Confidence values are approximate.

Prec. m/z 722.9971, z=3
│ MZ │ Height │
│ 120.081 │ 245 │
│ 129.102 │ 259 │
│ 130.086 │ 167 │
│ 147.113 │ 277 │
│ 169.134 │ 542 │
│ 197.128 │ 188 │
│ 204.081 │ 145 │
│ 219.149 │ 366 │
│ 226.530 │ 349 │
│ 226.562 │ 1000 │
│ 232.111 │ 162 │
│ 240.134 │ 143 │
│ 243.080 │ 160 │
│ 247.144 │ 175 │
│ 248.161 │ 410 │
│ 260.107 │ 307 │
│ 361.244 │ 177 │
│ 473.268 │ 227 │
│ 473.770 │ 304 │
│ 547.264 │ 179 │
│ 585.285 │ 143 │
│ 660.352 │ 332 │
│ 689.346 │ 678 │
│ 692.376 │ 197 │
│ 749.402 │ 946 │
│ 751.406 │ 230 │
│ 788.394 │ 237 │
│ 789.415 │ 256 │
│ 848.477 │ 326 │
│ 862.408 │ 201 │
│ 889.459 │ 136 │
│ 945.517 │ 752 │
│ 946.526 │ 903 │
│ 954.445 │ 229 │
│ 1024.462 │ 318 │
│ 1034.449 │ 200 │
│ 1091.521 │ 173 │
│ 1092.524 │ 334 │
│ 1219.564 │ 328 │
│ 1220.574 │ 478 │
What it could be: {"VC(cam)ANFSVDHIYGDPTNETK": "90%"}
Modified residues: carbamidomethylation on C2 | Monoisotopic mass: 2165.9688 Da | Explained intensity: 23% | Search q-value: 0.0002 | Observed mass: 2165.969 Da | Residues whose order the peaks leave open: V1-C2, A3-I10, Y11-D13, P14-E17
Annotation: y6 = 689.346, y2 = 248.161, y9 = 1024.462, b2 = 260.107, y1 = 147.113, y1-H2O = 129.102, imm. F = 120.081, y17^2 = 954.445, y1-NH3 = 130.086, a2 = 232.111
Likely co-fragmented peptide: VFYHLQTSDQPVGTTELTK, charge 3, m/z 722.04; its peaks: b2 = 247.144, y3 = 361.244, b4 = 547.264, b5 = 660.352, y7 = 749.402, y8 = 848.477, b7 = 889.459, b9 = 1091.521

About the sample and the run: The biological material was derived from Fomitopsis pinicola. Proteins were subjected to digestion with trypsin. Note that the instrument was Orbitrap Exploris 480.